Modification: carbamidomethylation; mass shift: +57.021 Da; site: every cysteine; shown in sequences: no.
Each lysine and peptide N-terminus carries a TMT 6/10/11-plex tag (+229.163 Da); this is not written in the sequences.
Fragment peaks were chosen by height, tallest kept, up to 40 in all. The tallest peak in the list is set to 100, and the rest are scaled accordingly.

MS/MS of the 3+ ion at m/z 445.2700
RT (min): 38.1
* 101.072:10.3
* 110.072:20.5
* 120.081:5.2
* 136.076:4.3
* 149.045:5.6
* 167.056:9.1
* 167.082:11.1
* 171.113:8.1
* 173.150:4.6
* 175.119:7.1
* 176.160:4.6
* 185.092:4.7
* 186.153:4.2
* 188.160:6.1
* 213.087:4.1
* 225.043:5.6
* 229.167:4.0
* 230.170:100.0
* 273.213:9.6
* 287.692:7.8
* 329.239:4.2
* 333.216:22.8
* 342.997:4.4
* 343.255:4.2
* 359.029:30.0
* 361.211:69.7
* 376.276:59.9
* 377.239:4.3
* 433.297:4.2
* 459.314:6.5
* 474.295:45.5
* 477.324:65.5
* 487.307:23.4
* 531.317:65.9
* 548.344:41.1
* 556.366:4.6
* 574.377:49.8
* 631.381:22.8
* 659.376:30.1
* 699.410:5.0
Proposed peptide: MLGQTPTK (99%)
Mods: only the fixed ones | Intensity explained: 71% | Backbone bonds with an ion: 7 of 7 | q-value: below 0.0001 | Protein match: Troponin C, skeletal muscle (Tnnc2, P20801) | Protein positions: 46-53 | Neutral mass: 1332.788 Da
Peak identities:
- 101.072: immonium Q
- 171.113: LG internal
- 230.170: cleaved tag
- 287.692: y3 2+
- 333.216: a1
- 361.211: b1
- 376.276: y1
- 459.314: y2-H2O
- 474.295: b2
- 477.324: y2
- 531.317: b3
- 556.366: y3-H2O
- 574.377: y3
- 631.381: a4
- 659.376: b4

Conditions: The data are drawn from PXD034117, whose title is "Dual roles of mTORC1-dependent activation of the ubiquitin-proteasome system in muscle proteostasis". Taxon: Mus musculus. Sample details: material: skeletal muscle. Protease for the digest: trypsin. The experiment used Q Exactive HF as its mass spectrometer.